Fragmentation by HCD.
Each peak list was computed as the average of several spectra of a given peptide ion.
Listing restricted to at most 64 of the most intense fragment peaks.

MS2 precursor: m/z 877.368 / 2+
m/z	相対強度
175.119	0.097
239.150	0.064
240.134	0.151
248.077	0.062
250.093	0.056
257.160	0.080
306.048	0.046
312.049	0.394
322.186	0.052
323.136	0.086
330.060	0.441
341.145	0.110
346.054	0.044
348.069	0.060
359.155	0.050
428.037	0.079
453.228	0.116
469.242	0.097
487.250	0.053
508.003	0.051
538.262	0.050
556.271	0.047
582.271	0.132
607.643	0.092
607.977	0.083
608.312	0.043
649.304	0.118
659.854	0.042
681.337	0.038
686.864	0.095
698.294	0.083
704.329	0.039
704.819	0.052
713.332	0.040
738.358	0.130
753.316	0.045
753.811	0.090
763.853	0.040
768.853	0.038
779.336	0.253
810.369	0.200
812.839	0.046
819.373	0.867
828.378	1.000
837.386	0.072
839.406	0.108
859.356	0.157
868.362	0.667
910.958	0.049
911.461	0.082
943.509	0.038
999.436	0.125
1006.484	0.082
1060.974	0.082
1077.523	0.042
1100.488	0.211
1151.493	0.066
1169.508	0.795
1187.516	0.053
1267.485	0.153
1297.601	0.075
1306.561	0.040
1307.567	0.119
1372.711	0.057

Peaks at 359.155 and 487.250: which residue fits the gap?
Gap of 128.095 observed, consistent with residue mass 128.095 for lysine (K).

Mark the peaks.
- 175.119: y1
- 322.186: y2
- 453.228: y3
- 582.271: y4
- 681.337: y5
- 738.358: y6
- 839.406: y7
- 999.436: y8
- 1100.488: y9
- 1267.485: y10
- 698.294: y11++
- 812.839: y13++
- 359.155: b3
- 487.250: b4
- 1169.508: y10-H3PO4
- 1297.601: y11-H3PO4
- 649.304: y11-H3PO4++
- 713.332: y12-H3PO4++
- 753.316: y12-H2O++
- 753.811: y12-NH3++
- 763.853: y13-H3PO4++
- 341.145: b3-H2O
- 469.242: b4-H2O
- 556.271: b5-H3PO4
- 828.378: parent-H3PO4++
- 868.362: parent-H2O++
- 257.160: int. QK

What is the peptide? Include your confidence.
ETQKS[+79.9663]TC[+57.0215]TGVEMFR
Match confidence: 95%

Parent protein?
Elongation factor Tu 2 (tufB, P0CE48), residues 250 to 263; it is shared, with other genes numbering 1.

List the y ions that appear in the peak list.
y1, y2, y3, y4, y5, y6, y7, y8, y9, y10, y11 and y13.

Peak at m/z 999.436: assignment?
m/z 999.436 represents y8, namely the last 8 residues (CTGVEMFR), charge 1+.